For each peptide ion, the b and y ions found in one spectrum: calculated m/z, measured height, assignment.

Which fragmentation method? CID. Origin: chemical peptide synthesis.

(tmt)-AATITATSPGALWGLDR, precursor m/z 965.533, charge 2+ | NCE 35
BEGIN PEAKS
(301.207,160) <b1>
(372.244,270) <b2>
(444.240,40) <y8(2+)>
(460.251,90) <y4>
(473.292,609) <b3>
(586.376,480) <b4>
(646.331,170) <y5>
(672.849,10) <y13(2+)>
(687.424,430) <b5>
(729.391,10) <y14(2+)>
(758.461,410) <b6>
(759.415,180) <y6>
(815.433,90) <y16(2+)>
(830.452,60) <y7>
(859.509,470) <b7>
(887.473,110) <y8>
(946.541,340) <b8>
(984.526,839) <y9>
(1071.558,500) <y10>
(1100.615,60) <b10>
(1171.652,170) <b11>
(1172.606,719) <y11>
(1243.643,509) <y12>
(1284.736,160) <b12>
(1344.691,999) <y13>
(1457.775,270) <y14>
(1470.815,70) <b13>
(1527.837,20) <b14>
(1558.822,280) <y15>
(1629.859,240) <y16>
(1640.921,10) <b15>
(1755.948,260) <b16>
END PEAKS

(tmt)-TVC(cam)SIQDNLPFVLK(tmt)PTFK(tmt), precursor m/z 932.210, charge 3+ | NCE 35
BEGIN PEAKS
(331.218,68) <b1>
(376.276,318) <y1>
(430.286,68) <b2>
(523.344,91) <y2>
(539.855,91) <y5(2+)>
(590.317,68) <b3>
(596.397,68) <y6(2+)>
(624.392,45) <y3>
(645.931,136) <y7(2+)>
(677.349,68) <b4>
(719.465,68) <y8(2+)>
(721.445,840) <y4>
(767.992,590) <y9(2+)>
(790.433,159) <b5>
(824.534,182) <y10(2+)>
(881.555,795) <y11(2+)>
(918.492,136) <b6>
(939.069,23) <y12(2+)>
(1003.098,68) <y13(2+)>
(1033.519,295) <b7>
(1037.592,999) <b14(2+)>
(1059.640,91) <y14(2+)>
(1078.703,182) <y5>
(1086.119,45) <b15(2+)>
(1103.156,23) <y15(2+)>
(1136.642,91) <b16(2+)>
(1147.562,159) <b8>
(1183.171,159) <y16(2+)>
(1191.786,159) <y6>
(1210.177,68) <b17(2+)>
(1232.706,114) <y17(2+)>
(1260.646,295) <b9>
(1290.855,114) <y7>
(1437.923,68) <y8>
(1504.767,68) <b11>
(1534.976,136) <y9>
(1603.835,23) <b12>
(1716.919,45) <b13>
END PEAKS

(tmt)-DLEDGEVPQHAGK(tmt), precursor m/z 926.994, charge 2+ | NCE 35
BEGIN PEAKS
(345.197,69) <b1>
(376.276,603) <y1>
(433.297,86) <y2>
(433.756,17) <y6(2+)>
(458.281,34) <b2>
(483.290,17) <y7(2+)>
(504.334,121) <y3>
(547.811,17) <y8(2+)>
(576.322,172) <y9(2+)>
(587.324,103) <b3>
(633.836,310) <y10(2+)>
(641.393,207) <y4>
(698.357,17) <y11(2+)>
(702.351,603) <b4>
(739.360,34) <b12(2+)>
(754.899,34) <y12(2+)>
(759.372,52) <b5>
(769.452,637) <y5>
(866.505,241) <y6>
(888.415,482) <b6>
(965.573,34) <y7>
(987.483,999) <b7>
(1084.536,844) <b8>
(1151.637,52) <y9>
(1266.664,34) <y10>
(1349.653,121) <b10>
(1395.707,17) <y11>
(1477.712,413) <b12>
END PEAKS

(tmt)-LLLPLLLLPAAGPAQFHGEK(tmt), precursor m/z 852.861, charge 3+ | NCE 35
BEGIN PEAKS
(343.254,30) <b1>
(350.203,20) <y4(2+)>
(376.276,80) <y1>
(423.737,30) <y5(2+)>
(456.338,90) <b2>
(505.318,70) <y2>
(523.285,10) <y7(2+)>
(562.340,260) <y3>
(569.422,460) <b3>
(571.811,300) <y8(2+)>
(600.322,200) <y9(2+)>
(635.841,210) <y10(2+)>
(666.475,20) <b4>
(699.399,160) <y4>
(719.886,999) <y12(2+)>
(776.428,170) <y13(2+)>
(779.559,470) <b5>
(832.970,10) <y14(2+)>
(846.467,20) <y5>
(889.512,30) <y15(2+)>
(892.643,539) <b6>
(994.580,160) <y17(2+)>
(998.121,50) <b17(2+)>
(1005.727,440) <b7>
(1051.122,20) <y18(2+)>
(1091.153,30) <b19(2+)>
(1107.664,10) <y19(2+)>
(1118.811,669) <b8>
(1142.616,30) <y8>
(1199.637,130) <y9>
(1215.864,30) <b9>
(1270.674,40) <y10>
(1357.938,20) <b11>
(1414.960,50) <b12>
(1438.764,110) <y12>
(1551.848,30) <y13>
END PEAKS

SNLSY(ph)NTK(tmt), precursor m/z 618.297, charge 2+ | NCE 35
BEGIN PEAKS
(202.082,160) <b2>
(315.166,160) <b3>
(376.276,529) <y1>
(402.198,100) <b4>
(417.702,30) <y4(2+)>
(461.218,160) <y5(2+)>
(477.323,230) <y2>
(517.760,999) <y6(2+)>
(574.781,200) <y7(2+)>
(591.366,579) <y3>
(645.228,80) <b5>
(759.271,80) <b6>
(834.396,360) <y4>
(860.319,160) <b7>
(921.428,729) <y5>
(1034.512,50) <y6>
END PEAKS

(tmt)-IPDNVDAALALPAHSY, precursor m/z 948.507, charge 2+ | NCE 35
BEGIN PEAKS
(343.254,110) <b1>
(406.172,130) <y3>
(555.334,190) <b3>
(574.262,569) <y5>
(669.377,100) <b4>
(687.346,160) <y6>
(758.383,60) <y7>
(768.445,60) <b5>
(814.454,110) <b14(2+)>
(857.970,190) <b15(2+)>
(871.467,40) <y8>
(883.472,280) <b6>
(954.509,70) <b7>
(1013.541,140) <y10>
(1025.547,250) <b8>
(1128.568,20) <y11>
(1138.631,270) <b9>
(1209.668,689) <b10>
(1322.752,999) <b11>
(1341.680,120) <y13>
(1419.804,10) <b12>
(1490.842,200) <b13>
(1553.759,280) <y15>
END PEAKS

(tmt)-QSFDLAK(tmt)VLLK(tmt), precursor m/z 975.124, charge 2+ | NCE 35
BEGIN PEAKS
(358.229,120) <b1>
(376.276,420) <y1>
(445.261,80) <b2>
(489.360,260) <y2>
(529.889,40) <y5(2+)>
(565.407,30) <y6(2+)>
(592.329,60) <b3>
(602.444,290) <y3>
(621.949,919) <y7(2+)>
(624.871,130) <b7(2+)>
(674.405,270) <b8(2+)>
(679.463,50) <y8(2+)>
(701.512,320) <y4>
(707.356,999) <b4>
(730.948,440) <b9(2+)>
(752.997,70) <y9(2+)>
(787.490,519) <b10(2+)>
(796.513,270) <y10(2+)>
(820.440,200) <b5>
(891.477,230) <b6>
(1058.770,230) <y5>
(1129.807,240) <y6>
(1242.891,739) <y7>
(1248.735,350) <b7>
(1347.804,310) <b8>
(1357.918,140) <y8>
(1460.888,280) <b9>
(1504.987,80) <y9>
(1573.972,350) <b10>
(1592.019,220) <y10>
END PEAKS

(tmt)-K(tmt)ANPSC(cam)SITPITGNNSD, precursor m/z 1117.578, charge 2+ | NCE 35
BEGIN PEAKS
(587.428,130) <b1>
(607.232,210) <y6>
(658.465,140) <b2>
(658.873,30) <b8(2+)>
(709.397,220) <b9(2+)>
(720.316,40) <y7>
(757.924,70) <b10(2+)>
(772.508,310) <b3>
(814.466,120) <b11(2+)>
(817.369,569) <y8>
(864.990,150) <b12(2+)>
(869.561,40) <b4>
(893.500,70) <b13(2+)>
(918.416,230) <y9>
(950.522,280) <b14(2+)>
(956.593,200) <b5>
(1007.543,170) <b15(2+)>
(1031.500,50) <y10>
(1051.059,500) <b16(2+)>
(1203.656,110) <b7>
(1278.563,10) <y12>
(1316.740,480) <b8>
(1417.787,999) <b9>
(1462.648,110) <y14>
(1576.691,20) <y15>
(1627.924,230) <b11>
(1647.728,10) <y16>
(1728.972,20) <b12>
(1785.993,20) <b13>
END PEAKS

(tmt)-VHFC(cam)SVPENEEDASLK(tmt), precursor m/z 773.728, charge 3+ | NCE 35
BEGIN PEAKS
(307.187,20) <b3(2+)>
(329.239,30) <b1>
(376.276,420) <y1>
(387.202,100) <b4(2+)>
(430.718,50) <b5(2+)>
(466.298,170) <b2>
(480.252,70) <b6(2+)>
(489.360,270) <y2>
(567.796,10) <y8(2+)>
(576.392,350) <y3>
(593.300,40) <b8(2+)>
(613.366,50) <b3>
(632.317,20) <y9(2+)>
(647.429,340) <y4>
(650.321,60) <b9(2+)>
(680.843,999) <y10(2+)>
(714.843,100) <b10(2+)>
(730.378,40) <y11(2+)>
(762.456,160) <y5>
(779.364,10) <b11(2+)>
(836.877,230) <b12(2+)>
(860.429,40) <b5>
(872.396,290) <b13(2+)>
(891.498,140) <y6>
(915.912,200) <b14(2+)>
(959.497,609) <b6>
(972.454,90) <b15(2+)>
(1020.541,40) <y7>
(1134.584,40) <y8>
(1185.592,20) <b8>
(1360.679,100) <y10>
END PEAKS

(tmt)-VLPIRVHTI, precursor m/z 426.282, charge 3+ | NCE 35
BEGIN PEAKS
(132.102,10) <y1>
(233.150,90) <y2>
(329.239,20) <b1>
(370.208,90) <y3>
(404.784,210) <b5(2+)>
(418.261,40) <y7(2+)>
(442.323,50) <b2>
(454.318,40) <b6(2+)>
(522.848,999) <b7(2+)>
(573.371,310) <b8(2+)>
(625.378,10) <y5>
END PEAKS

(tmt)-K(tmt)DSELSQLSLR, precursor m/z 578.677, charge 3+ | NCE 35
BEGIN PEAKS
(175.119,50) <y1>
(288.203,10) <y2>
(294.218,50) <b1(2+)>
(351.731,60) <b2(2+)>
(352.208,999) <y6(2+)>
(375.235,30) <y3>
(395.247,70) <b3(2+)>
(459.768,360) <b4(2+)>
(473.272,20) <y8(2+)>
(488.319,50) <y4>
(516.310,130) <b5(2+)>
(516.788,70) <y9(2+)>
(559.827,120) <b6(2+)>
(616.378,60) <y5>
(623.856,290) <b7(2+)>
(680.398,280) <b8(2+)>
(702.455,20) <b2>
(703.410,160) <y6>
(723.914,190) <b9(2+)>
(780.456,180) <b10(2+)>
(789.487,999) <b3>
(816.494,150) <y7>
(918.530,10) <b4>
(945.536,40) <y8>
(1031.614,10) <b5>
(1032.568,350) <y9>
(1147.595,40) <y10>
END PEAKS

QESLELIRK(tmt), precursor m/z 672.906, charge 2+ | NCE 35
BEGIN PEAKS
(376.276,50) <y1>
(544.355,330) <y7(2+)>
(587.267,20) <b5>
(608.877,999) <y8(2+)>
(645.461,60) <y3>
(887.588,20) <y5>
(969.536,10) <b8>
(1216.746,80) <y8>
END PEAKS